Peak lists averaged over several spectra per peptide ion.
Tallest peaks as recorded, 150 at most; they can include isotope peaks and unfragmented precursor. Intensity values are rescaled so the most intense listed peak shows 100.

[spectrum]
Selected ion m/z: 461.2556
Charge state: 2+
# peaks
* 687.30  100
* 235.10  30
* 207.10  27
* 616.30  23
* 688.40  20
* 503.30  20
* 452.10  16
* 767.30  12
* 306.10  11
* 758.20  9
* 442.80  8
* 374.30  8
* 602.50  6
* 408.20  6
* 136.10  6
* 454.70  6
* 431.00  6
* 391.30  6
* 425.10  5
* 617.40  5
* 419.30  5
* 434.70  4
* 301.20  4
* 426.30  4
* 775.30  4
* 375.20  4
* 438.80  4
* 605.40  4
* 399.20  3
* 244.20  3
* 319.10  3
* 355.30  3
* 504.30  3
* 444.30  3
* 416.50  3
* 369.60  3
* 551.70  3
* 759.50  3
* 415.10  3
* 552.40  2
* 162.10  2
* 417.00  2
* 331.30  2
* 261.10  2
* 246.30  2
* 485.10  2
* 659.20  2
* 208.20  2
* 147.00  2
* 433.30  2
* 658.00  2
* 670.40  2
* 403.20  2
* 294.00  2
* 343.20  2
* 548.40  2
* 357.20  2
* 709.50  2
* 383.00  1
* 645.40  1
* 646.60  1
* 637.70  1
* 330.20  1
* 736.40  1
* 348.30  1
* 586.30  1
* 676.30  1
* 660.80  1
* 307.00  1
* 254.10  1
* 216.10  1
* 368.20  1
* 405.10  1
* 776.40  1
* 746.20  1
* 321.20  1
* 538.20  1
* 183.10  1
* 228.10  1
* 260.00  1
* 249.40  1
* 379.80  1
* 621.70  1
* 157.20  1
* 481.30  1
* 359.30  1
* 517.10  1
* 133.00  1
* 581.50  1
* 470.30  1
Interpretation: YAALEQVK
How sure: near certain, 99%
Mods: none
Formula: C42H68N10O13
Calculated mass: 920.4967 Da
Explained intensity: 61%
Source protein: Splicing factor 3B subunit 6-like protein (SPBC29A3.07c, O59670)
Protein positions: 101-108
Labelled peaks: 246.30: y2, 374.30: y3, 503.30: y4, 616.30: y5, 687.30: y6, 235.10: b2, 306.10: b3, 419.30: b4, 775.30: b7, 659.20: b6-NH3, 207.10: a2, 758.20: y7 or b7-NH3, 452.10: precursor-H2O++, 504.30: y4 iso1, 617.40: y5 iso1, 688.40: y6 iso1, 776.40: b7 iso1

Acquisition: The sample under study is from Schizosaccharomyces pombe. MS2 fragmentation method: CID. Low-resolution MS/MS; allow 0.5 m/z on fragment masses.